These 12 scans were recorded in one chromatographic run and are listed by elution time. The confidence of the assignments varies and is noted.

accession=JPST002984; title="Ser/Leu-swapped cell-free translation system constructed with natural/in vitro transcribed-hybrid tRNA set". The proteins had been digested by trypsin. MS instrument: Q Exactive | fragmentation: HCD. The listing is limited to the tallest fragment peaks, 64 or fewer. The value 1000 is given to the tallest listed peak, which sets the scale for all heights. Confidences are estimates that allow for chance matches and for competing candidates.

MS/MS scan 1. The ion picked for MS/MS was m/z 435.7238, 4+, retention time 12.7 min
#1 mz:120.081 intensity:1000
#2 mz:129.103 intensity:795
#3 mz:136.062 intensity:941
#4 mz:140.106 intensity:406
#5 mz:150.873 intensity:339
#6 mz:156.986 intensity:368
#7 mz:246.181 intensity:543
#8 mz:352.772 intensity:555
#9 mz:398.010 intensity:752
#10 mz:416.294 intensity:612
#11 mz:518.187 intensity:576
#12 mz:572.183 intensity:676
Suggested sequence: no confident match

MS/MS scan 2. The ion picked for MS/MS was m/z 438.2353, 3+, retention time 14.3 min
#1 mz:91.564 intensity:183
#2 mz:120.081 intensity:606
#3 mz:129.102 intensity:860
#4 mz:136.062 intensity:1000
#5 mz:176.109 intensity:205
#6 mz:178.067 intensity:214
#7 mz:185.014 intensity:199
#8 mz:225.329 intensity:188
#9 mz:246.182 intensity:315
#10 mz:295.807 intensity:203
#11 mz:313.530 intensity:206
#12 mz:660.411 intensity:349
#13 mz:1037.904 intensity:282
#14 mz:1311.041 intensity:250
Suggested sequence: KFDFDFLPVGK (prob. 0.60) or other (prob. 0.40)
Peak identities:
ion	m/z
F immonium	120.081
y1-H2O	129.102
y6	660.411

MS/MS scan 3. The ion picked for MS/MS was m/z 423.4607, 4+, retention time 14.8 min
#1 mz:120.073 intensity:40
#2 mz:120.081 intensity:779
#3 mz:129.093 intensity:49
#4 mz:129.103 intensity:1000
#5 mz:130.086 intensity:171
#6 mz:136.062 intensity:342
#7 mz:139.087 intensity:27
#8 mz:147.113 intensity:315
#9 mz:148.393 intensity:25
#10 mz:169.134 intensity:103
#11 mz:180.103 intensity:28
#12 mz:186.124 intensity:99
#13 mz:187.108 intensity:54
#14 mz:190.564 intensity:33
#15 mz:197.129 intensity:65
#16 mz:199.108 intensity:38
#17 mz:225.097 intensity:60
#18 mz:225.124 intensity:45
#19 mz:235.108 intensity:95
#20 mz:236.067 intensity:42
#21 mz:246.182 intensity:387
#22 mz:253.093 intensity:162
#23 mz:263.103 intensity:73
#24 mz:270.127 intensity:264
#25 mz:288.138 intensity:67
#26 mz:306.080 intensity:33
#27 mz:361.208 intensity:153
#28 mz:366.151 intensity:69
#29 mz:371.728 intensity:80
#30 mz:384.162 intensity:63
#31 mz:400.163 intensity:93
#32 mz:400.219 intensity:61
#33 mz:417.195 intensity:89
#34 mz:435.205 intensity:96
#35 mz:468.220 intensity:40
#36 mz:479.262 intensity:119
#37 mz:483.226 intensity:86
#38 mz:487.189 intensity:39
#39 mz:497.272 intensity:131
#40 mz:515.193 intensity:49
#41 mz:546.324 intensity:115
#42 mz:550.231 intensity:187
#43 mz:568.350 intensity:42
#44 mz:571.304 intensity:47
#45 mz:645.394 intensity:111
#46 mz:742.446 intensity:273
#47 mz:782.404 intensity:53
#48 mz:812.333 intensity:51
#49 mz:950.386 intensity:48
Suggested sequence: [+27.9949]-MKFDFDHPVGKDVK (prob. 0.90)
Formula: C77H115N19O22S; Precursor error: -2.8 ppm; Backbone bonds with an ion: 10 of 13
Peak identities:
ion	m/z
F immonium	120.081
y1-H2O	129.103
y1-NH3	130.086
y1	147.113
internal PV-CO	169.134
internal GK	186.124
internal PV	197.129
internal DH-CO	225.097
internal FD-CO	235.108
y2	246.182
internal DH	253.093
internal FD	263.103
b2-H2O	270.127
b2	288.138
y3	361.208
y7++	371.728
internal FDH	400.163
internal VGKD	400.219
b3-H2O	417.195
b3	435.205
internal PVGKD	497.272
y5	546.324
b4	550.231
y10++	571.304
y6	645.394
y7	742.446
b6	812.333

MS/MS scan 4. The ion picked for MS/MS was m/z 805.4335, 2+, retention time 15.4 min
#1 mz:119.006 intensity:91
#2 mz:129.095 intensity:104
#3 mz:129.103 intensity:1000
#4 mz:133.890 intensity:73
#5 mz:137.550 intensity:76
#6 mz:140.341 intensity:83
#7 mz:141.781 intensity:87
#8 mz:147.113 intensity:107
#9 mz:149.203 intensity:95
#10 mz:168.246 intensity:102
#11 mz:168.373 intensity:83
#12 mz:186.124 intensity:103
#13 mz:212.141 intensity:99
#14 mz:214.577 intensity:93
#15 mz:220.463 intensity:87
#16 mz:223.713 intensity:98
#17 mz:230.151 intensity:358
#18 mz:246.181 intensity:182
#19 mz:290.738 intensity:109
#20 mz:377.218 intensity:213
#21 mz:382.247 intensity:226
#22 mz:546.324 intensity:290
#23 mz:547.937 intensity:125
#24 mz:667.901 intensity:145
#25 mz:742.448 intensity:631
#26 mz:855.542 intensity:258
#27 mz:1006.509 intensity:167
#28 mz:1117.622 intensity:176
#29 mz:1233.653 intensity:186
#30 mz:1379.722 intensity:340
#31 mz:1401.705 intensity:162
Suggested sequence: KFDFDTLPVGKDVK as its M+1 isotope (prob. 0.90)
Formula: C75H117N17O22; Backbone bonds with an ion: 5 of 13
Peak identities:
ion	m/z
y1-H2O	129.103
y1	147.113
y2	246.181
internal PVGK	382.247
y5	546.324
y7	742.448
y8	855.542

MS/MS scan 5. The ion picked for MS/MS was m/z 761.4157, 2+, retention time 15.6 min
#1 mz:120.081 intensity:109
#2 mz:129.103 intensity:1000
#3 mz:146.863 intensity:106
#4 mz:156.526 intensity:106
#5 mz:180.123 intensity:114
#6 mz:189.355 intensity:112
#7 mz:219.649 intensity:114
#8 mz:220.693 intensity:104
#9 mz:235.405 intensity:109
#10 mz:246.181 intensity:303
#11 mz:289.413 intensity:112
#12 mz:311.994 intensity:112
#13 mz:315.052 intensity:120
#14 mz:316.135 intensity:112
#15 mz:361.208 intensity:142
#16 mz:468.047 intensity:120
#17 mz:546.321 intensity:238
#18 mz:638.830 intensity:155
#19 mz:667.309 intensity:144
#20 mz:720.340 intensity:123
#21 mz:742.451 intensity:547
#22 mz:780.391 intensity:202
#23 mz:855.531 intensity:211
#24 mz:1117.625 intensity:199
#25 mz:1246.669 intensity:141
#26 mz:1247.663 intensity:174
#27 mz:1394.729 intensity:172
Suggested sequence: unidentified

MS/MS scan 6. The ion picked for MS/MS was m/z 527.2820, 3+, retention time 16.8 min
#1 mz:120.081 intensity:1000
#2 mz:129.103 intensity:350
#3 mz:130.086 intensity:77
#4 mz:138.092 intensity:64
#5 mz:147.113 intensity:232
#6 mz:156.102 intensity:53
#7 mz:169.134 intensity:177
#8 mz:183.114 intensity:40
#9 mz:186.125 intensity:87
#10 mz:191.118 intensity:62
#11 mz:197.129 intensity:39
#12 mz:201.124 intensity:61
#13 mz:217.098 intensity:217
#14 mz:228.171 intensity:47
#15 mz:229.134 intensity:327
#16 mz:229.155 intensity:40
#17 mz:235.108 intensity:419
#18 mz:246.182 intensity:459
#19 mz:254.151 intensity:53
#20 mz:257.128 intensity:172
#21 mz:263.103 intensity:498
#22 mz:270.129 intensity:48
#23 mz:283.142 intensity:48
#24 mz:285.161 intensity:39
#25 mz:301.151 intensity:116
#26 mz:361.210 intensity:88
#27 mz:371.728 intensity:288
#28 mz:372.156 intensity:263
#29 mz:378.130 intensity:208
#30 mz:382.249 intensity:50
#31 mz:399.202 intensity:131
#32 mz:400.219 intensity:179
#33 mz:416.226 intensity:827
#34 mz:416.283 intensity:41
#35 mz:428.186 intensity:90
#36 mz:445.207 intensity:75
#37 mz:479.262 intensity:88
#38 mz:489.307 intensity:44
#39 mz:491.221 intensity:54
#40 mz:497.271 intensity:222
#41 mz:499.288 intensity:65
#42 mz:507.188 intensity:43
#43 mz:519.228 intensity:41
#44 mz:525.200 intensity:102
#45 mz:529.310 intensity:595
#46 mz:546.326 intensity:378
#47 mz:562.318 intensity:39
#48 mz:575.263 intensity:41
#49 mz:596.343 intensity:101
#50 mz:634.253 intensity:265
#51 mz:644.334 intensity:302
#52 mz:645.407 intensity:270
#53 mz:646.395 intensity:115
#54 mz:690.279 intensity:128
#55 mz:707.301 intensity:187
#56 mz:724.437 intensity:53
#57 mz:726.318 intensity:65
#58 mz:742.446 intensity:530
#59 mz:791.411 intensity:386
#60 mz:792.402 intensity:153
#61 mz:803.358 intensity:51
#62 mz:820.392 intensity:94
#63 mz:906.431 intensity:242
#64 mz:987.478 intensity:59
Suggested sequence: KFDFDPSPVGKDVK as its M+1 isotope (prob. 0.90)
Formula: C73H111N17O22; Backbone bonds with an ion: 6 of 13
Peak identities:
ion	m/z
F immonium	120.081
y1-H2O	129.103
y1-NH3	130.086
y1	147.113
y2-H2O	228.171
y2-NH3	229.155
y2	246.182
internal PVG	254.151
internal GKD	301.151
y3	361.210
y7++	371.728
internal DFD	378.130
internal PVGK	382.249
internal VGKD	400.219
y4	489.307
internal PVGKD	497.271
internal FDFD	525.200
y5	546.326
internal PVGKDV	596.343
y7-H2O	724.437
y7	742.446

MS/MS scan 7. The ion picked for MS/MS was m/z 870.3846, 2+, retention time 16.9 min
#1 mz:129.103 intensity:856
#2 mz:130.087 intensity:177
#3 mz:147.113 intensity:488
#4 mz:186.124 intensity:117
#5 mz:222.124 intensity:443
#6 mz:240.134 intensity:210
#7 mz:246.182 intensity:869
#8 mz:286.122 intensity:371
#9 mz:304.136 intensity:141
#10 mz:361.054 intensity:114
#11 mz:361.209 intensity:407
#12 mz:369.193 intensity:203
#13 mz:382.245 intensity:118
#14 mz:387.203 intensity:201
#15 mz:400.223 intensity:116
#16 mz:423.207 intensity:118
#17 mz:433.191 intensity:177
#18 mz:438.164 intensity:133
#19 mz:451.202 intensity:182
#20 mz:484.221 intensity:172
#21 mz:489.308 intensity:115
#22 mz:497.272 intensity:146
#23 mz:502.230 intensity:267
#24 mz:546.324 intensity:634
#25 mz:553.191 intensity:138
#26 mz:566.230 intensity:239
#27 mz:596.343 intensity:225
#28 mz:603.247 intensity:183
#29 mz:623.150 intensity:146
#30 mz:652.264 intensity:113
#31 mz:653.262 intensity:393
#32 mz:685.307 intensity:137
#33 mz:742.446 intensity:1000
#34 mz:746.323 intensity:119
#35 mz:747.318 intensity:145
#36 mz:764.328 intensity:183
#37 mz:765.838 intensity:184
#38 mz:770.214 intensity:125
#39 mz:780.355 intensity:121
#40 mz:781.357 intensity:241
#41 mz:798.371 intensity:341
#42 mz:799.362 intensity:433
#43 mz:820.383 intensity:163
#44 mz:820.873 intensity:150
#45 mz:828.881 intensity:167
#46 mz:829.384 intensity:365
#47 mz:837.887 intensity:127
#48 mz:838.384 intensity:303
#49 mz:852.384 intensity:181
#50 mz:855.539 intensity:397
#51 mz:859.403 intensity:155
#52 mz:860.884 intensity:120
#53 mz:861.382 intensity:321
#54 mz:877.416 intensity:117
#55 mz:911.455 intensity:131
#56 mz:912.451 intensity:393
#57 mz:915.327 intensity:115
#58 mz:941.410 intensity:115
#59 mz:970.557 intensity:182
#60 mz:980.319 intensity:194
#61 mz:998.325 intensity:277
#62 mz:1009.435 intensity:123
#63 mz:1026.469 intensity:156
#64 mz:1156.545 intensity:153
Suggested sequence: [+27.9949]-M[+15.9949]KFDFDYFDSPVGK (prob. 0.40) or other (prob. 0.60)
Peak identities:
ion	m/z
y1-H2O	129.103
y1-NH3	130.087
y1	147.113
y2-H2O	186.124
b2-CH4SO	240.134
b2-H2O	286.122
b2	304.136
y4-H2O	382.245
b3-CH4SO	387.203
a3	423.207
b3-H2O	433.191
b3	451.202
b4-CH4SO	502.230
b4	566.230
b6-CH4SO	764.328
parent-CH4SO++	838.384
parent-H2O++	861.382
y8	912.451
y10-H2O	1156.545

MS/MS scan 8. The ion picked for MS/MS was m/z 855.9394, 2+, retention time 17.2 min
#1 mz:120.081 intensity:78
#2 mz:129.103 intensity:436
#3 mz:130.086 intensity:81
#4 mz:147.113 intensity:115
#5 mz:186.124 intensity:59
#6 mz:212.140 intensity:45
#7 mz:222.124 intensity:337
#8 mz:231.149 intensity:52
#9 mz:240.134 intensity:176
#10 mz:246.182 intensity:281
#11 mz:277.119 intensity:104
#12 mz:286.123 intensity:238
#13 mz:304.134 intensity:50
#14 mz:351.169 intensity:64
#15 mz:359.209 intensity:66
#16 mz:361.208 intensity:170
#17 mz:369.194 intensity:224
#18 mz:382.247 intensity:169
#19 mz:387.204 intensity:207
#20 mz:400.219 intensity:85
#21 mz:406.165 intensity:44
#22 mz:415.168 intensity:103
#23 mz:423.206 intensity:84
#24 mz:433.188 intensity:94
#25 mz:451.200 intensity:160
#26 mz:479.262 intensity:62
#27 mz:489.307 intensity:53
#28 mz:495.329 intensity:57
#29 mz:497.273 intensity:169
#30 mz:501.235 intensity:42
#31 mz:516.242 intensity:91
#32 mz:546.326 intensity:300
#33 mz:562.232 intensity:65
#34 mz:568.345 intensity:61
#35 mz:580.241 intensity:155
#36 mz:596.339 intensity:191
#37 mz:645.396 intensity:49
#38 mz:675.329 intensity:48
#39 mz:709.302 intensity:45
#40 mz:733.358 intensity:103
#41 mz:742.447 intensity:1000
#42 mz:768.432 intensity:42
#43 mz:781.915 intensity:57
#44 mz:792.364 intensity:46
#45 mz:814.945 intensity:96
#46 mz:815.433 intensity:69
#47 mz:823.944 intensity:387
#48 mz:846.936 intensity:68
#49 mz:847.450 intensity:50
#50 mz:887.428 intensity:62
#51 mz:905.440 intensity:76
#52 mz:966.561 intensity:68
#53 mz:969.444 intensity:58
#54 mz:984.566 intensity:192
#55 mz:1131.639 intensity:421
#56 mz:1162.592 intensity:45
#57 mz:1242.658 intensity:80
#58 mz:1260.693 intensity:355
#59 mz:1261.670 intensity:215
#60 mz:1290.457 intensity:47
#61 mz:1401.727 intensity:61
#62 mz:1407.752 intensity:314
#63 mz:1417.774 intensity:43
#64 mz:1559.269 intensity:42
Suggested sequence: KFDFDSDLPVGKDVK as its M+1 isotope (prob. 0.60) or KFDFDLDSPVGKDVK as its M+1 isotope (prob. 0.30)
Different peptides fit this precursor.
Peak identities, taking the likeliest candidate:
ion	m/z
F immonium	120.081
y1-H2O	129.103
y1-NH3	130.086
y1	147.113
y2	246.182
y3	361.208
internal PVGK	382.247
internal VGKD	400.219
y4	489.307
internal PVGKD	497.273
y5	546.326
internal PVGKDV	596.339
y6	645.396
y7	742.447
parent-NH3++	846.936

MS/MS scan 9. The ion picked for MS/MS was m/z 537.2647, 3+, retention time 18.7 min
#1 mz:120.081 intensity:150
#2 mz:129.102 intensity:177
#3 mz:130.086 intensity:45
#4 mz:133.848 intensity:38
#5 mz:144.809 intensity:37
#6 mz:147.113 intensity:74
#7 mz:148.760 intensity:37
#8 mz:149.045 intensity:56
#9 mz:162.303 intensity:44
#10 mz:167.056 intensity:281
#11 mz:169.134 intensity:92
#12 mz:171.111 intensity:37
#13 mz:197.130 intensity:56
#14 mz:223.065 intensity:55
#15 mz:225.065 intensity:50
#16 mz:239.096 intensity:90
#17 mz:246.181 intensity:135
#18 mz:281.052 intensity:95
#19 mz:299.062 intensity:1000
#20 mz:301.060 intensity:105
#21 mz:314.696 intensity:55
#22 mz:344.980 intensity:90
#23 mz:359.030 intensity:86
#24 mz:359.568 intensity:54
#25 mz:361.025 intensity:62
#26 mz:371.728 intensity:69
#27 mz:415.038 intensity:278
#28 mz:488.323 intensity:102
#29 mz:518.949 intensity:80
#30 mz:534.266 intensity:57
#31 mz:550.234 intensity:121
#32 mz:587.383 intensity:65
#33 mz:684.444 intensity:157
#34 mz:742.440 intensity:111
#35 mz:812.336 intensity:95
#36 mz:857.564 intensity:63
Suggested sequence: DFDDFDLPVGKDVK (prob. 0.60) or other (prob. 0.40)
Peak identities:
ion	m/z
F immonium	120.081
y1-H2O	129.102
y1-NH3	130.086
y1	147.113
y2	246.181
y7++	371.728
y7	742.440

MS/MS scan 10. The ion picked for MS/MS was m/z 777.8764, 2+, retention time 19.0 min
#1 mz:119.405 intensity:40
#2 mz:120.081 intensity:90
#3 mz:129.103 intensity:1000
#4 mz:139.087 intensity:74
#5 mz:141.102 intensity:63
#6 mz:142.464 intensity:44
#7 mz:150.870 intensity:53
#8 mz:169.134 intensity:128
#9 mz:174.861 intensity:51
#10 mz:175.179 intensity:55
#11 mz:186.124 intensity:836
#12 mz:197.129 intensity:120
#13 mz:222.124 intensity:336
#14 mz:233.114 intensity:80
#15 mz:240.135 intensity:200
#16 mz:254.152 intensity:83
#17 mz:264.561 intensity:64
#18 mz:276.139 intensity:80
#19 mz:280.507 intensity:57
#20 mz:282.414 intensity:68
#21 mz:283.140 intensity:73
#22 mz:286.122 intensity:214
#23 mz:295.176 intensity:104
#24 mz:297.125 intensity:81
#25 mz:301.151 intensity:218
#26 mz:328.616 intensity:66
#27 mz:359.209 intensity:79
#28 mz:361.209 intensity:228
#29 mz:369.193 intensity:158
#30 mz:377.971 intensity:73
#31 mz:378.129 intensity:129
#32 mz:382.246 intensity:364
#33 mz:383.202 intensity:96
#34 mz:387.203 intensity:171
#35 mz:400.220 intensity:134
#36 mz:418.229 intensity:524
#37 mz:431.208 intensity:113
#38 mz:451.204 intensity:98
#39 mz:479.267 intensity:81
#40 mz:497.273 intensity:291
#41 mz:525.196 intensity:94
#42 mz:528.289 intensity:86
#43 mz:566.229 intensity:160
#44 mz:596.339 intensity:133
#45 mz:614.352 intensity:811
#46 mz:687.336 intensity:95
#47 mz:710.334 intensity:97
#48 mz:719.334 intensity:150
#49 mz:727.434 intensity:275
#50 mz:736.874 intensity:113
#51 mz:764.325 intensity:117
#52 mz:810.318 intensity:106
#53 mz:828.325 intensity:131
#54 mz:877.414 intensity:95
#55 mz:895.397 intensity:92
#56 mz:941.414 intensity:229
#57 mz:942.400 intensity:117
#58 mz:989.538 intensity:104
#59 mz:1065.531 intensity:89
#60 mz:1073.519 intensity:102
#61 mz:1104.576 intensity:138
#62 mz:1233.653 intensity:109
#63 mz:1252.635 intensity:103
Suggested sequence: [+27.9949]-M[+15.9949]KFDFDVDLPVGK (prob. 0.35) or other (prob. 0.65)
Peak identities:
ion	m/z
F immonium	120.081
y1-H2O	129.103
y2-H2O	186.124
b2-CH4SO	240.135
a2	276.139
b2-H2O	286.122
y4-H2O	382.246
b3-CH4SO	387.203
b3	451.204
b4	566.229
y7	727.434
b6-CH4SO	764.325
b6-H2O	810.318
b6	828.325
y9	989.538
y10	1104.576

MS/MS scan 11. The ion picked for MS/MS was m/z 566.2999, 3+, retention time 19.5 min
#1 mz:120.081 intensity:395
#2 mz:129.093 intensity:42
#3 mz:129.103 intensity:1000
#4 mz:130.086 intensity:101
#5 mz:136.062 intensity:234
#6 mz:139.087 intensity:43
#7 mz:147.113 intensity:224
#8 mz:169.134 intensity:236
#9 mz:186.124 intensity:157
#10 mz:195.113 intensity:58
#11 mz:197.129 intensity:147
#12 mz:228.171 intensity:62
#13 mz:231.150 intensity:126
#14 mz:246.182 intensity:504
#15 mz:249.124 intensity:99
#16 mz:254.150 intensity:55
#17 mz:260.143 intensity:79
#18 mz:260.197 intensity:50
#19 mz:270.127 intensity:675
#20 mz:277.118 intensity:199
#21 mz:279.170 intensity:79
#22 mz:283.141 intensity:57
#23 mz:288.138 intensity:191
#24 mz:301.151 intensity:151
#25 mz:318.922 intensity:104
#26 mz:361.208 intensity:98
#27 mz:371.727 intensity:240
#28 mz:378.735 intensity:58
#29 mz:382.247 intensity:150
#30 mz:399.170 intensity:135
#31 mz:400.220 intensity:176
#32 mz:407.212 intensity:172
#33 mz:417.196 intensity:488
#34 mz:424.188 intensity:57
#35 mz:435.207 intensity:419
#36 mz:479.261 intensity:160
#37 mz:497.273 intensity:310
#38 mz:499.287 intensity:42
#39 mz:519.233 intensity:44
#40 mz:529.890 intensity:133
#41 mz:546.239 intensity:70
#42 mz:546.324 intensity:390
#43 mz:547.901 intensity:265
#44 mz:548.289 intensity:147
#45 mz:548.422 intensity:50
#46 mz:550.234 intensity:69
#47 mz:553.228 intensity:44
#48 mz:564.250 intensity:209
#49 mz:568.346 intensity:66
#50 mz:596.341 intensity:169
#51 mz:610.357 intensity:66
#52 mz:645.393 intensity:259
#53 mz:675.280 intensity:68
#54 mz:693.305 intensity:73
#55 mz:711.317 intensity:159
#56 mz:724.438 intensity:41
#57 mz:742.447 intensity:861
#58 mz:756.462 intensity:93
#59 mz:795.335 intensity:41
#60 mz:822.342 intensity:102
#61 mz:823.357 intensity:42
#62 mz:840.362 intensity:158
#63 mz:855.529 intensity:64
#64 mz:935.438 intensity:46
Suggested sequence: MKFDFDGLPVGKDVK as its M+1 isotope (prob. 0.99)
Formula: C78H122N18O22S; Backbone bonds with an ion: 9 of 14
Peak identities:
ion	m/z
F immonium	120.081
y1-H2O	129.103
y1-NH3	130.086
y1	147.113
y2-H2O	228.171
y2	246.182
internal PVG	254.150
b2	260.143
internal GKD	301.151
y3	361.208
y7++	371.727
internal PVGK	382.247
internal VGKD	400.220
b3	407.212
internal PVGKD	497.273
y5	546.324
internal PVGKDV	596.341
y6	645.393
y7-H2O	724.438
y7	742.447
y8	855.529

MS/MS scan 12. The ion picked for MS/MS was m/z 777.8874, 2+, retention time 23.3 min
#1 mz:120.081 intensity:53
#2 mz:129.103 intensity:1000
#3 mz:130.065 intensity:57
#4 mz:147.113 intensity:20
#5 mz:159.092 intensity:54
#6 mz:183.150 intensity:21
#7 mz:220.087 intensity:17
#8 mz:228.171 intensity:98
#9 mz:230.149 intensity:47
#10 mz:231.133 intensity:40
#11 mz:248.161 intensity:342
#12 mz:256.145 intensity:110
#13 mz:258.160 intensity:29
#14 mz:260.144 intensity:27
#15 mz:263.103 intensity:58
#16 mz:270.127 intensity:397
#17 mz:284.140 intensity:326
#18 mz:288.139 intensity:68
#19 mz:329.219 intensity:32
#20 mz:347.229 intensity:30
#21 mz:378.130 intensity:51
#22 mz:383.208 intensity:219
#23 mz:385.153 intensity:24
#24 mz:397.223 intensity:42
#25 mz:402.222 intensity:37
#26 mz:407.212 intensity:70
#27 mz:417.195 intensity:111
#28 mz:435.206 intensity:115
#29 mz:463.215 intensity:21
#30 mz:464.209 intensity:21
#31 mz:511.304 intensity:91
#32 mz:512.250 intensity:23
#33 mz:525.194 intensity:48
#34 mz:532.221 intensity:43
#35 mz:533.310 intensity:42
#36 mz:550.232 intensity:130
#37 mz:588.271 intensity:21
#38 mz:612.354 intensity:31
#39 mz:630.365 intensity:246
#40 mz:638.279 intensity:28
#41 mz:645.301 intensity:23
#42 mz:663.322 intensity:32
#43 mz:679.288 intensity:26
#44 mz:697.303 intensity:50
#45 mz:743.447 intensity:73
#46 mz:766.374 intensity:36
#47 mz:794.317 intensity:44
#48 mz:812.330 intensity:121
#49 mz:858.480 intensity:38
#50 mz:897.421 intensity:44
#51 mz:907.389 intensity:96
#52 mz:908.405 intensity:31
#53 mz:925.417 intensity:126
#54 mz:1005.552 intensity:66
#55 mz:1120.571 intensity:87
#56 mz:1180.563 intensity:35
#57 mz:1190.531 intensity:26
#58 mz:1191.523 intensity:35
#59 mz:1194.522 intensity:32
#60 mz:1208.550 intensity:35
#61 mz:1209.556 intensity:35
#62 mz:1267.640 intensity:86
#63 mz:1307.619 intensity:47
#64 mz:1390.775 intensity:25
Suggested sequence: [+27.9949]-MKFDFDLPWVKT (prob. 0.85) or other (prob. 0.15)
Formula: C75H107N15O19S; Precursor error: +0.9 ppm; Backbone bonds with an ion: 9 of 11
Peak identities:
ion	m/z
F immonium	120.081
W immonium	159.092
internal VK	228.171
y2-H2O	230.149
y2-NH3	231.133
y2	248.161
internal PW-CO	256.145
a2	260.144
internal FD	263.103
b2-H2O	270.127
internal PW	284.140
b2	288.139
y3-H2O	329.219
y3	347.229
internal DFD	378.130
internal PWV	383.208
internal LPW	397.223
a3	407.212
b3-H2O	417.195
b3	435.206
b7++	463.215
internal PWVK	511.304
internal DLPW	512.250
b4-H2O	532.221
y4	533.310
b4	550.232
y5-H2O	612.354
y5	630.365
b10-H2O++	645.301
b5-H2O	679.288
b5	697.303
y6	743.447
b6-H2O	794.317
b6	812.330
y7	858.480
a7	897.421
b7	925.417
y8	1005.552
y9	1120.571
b9-H2O	1190.531
b9-NH3	1191.523
b9	1208.550
b9 iso1	1209.556
y10	1267.640
b10	1307.619